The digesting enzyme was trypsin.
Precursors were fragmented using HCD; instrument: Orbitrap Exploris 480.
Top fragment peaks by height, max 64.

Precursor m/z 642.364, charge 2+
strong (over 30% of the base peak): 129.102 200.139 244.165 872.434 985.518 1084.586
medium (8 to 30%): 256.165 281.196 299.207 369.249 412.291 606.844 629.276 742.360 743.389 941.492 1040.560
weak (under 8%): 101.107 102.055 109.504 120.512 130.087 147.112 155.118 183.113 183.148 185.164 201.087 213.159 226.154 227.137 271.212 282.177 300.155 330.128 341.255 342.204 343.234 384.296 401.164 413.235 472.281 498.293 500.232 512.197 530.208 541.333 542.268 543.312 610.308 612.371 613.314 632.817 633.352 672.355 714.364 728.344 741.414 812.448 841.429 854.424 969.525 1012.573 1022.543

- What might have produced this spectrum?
  AKVIEAEAEVPK [0.99]

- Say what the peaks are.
  129.102 [y1-H2O]; 244.165 [y2]; 200.139 [b2]; 985.518 [y9]; 1084.586 [y10]; 872.434 [y8]; 299.207 [b3]; 743.389 [y7]; 1040.560 [b10]; 941.492 [b9]; 281.196 [b3-H2O]; 606.844 [y11++]; 412.291 [b4]; 343.234 [y3]; 226.154 [y2-H2O]; 147.112 [y1]; 543.312 [y5]; 672.355 [y6]; 185.164 [int VI-CO]; 541.333 [b5]; 384.296 [a4]; 183.113 [b2-NH3]; 401.164 [int EAEA]; 213.159 [int VI]; 227.137 [y2-NH3]; 812.448 [b8]; 741.414 [b7]; 612.371 [b6]; 854.424 [y8-H2O]; 341.255 [int KVI]; 271.212 [a3]; 633.352 [p-H2O++]; 330.128 [int EAE]; 201.087 [int EA]; 1022.543 [b10-H2O]; 130.087 [y1-NH3]; 413.235 [int VIEA]; 101.107 [Imm-K]; 342.204 [int VIE]; 300.155 [int AEV]; 102.055 [Imm-E]

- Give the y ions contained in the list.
  y1, y2, y3, y5, y6, y7, y8, y9, y10 and y11.

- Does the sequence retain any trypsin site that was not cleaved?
  Missed cleavage count: 1; located after K2.